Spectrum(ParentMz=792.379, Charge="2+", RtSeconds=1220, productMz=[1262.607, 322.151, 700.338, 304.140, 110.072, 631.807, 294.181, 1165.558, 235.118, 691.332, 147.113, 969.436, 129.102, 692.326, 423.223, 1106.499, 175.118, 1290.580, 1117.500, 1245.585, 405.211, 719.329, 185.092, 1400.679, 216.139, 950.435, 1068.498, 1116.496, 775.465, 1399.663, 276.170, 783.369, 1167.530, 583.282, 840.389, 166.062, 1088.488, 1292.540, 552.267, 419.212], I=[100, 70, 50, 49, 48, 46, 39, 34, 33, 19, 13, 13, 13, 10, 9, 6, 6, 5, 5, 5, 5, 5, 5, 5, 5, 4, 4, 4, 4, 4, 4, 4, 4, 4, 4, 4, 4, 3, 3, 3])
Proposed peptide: SPHPPEKC(cam)VEEFK - 99%
Chemical formula: C70H106N18O22S | Monoisotopic mass: 1582.7450 Da | Bond coverage: 8 of 12 | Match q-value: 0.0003 | Order not shown by the fragments: S1-P2, E6-V9
Peak labels:
110.072  imm. H
129.102  y(1)-18
147.113  y(1)
185.092  b(2)
235.118  internal PH
276.170  y(2)-18
294.181  y(2)
304.140  b(3)-18
322.151  b(3)
405.211  y(3)-18
423.223  y(3)
552.267  y(4)
583.282  y(9)^2
631.807  y(10)^2
691.332  y(11)-18^2
700.338  y(11)^2
719.329  b(12)^2
783.369  parent-18^2
1068.498  y(8)
1165.558  y(9)
1245.585  y(10)-17
1262.607  y(10)
1290.580  b(11)
1399.663  y(11)

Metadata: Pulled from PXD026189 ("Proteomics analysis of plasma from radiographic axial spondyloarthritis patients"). The sample derives from Homo sapiens. Experimental condition: material: depleted plasma; treatment: adalimumab; clinical group: axial spondyloarthritis, non-responder. The sample was digested using trypsin. Mass spectrometer: Q Exactive HF.